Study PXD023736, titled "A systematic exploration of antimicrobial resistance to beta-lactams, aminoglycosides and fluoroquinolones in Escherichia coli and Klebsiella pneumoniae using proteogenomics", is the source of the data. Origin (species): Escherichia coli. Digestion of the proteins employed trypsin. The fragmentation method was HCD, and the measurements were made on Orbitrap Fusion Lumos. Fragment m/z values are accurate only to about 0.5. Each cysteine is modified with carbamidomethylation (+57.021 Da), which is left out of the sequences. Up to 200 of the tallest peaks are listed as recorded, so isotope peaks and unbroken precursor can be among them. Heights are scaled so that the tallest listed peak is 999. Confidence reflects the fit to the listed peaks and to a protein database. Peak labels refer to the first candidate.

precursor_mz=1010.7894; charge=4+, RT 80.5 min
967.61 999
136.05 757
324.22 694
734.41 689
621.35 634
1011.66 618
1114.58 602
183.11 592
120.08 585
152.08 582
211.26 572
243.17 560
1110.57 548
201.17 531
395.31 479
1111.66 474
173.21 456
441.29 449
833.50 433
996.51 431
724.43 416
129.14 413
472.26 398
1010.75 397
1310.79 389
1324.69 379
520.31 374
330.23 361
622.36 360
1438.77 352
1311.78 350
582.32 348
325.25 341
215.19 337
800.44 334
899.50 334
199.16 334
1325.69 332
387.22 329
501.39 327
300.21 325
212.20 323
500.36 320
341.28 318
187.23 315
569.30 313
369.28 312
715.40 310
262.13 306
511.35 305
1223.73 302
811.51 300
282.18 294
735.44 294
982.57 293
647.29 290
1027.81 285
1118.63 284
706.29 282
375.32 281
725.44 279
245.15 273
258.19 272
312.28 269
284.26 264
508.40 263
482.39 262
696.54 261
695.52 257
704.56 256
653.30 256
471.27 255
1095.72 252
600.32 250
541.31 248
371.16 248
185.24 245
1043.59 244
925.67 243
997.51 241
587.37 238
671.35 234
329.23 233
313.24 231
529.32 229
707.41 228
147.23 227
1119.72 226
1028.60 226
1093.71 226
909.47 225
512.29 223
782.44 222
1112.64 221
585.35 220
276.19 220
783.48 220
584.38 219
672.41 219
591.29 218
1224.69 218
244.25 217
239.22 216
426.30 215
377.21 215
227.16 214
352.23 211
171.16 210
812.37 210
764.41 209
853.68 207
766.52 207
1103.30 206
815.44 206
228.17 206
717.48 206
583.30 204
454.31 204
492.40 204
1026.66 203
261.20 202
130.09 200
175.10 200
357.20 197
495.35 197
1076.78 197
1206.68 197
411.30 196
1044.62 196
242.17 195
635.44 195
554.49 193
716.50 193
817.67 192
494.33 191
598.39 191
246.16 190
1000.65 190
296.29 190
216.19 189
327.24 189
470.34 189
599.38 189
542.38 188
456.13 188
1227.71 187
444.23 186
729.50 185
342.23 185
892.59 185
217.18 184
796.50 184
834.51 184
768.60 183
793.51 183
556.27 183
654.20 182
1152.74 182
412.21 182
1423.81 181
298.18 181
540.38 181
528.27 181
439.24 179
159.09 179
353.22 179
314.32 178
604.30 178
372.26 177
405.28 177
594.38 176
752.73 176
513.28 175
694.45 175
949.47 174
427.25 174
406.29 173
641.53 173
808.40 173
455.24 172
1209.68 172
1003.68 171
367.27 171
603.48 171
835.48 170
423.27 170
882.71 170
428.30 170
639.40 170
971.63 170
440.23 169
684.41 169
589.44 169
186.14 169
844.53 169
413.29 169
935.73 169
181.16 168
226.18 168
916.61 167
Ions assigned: 129.14 -> y1-H2O+, 136.05 -> imm(Y), 147.23 -> y1+, 173.21 -> a2+, 201.17 -> b2+, 258.19 -> y2-H2O+, 276.19 -> y2+, 330.23 -> b3+, 369.28 -> b4-H2O+, 387.22 -> b4+, 405.28 -> y3+, 500.36 -> b5+, 520.31 -> y4+, 569.30 -> b6-H2O+, 587.37 -> b6+, 604.30 -> y5-NH3+, 621.35 -> y5+, 684.41 -> b7+, 704.56 -> b14++, 734.41 -> y6+, 735.44 -> y6+ isotope, 815.44 -> y7-H2O+, 817.67 -> b16++, 833.50 -> y7+, 834.51 -> y7+ isotope, 899.50 -> b9+, 996.51 -> y8+, 997.51 -> y8+ isotope, 1110.57 -> y9+, 1111.66 -> y9+ isotope, 1206.68 -> y10-NH3+, 1223.73 -> y10+, 1224.69 -> y10+ isotope, 1310.79 -> b13+, 1311.78 -> b13+ isotope, 1324.69 -> y11+, 1325.69 -> y11+ isotope, 1423.81 -> y12+
ID: SLEGLSPTNKPSVPILAIPTTAGTAAEVTINYVITDEEK
Confidence in the match: 0.99
Mods: none
Formula: C179H295N43O62
Bond coverage: 22 of 38
Protein's organism: Escherichia coli
Observed mass: 4039.128 Da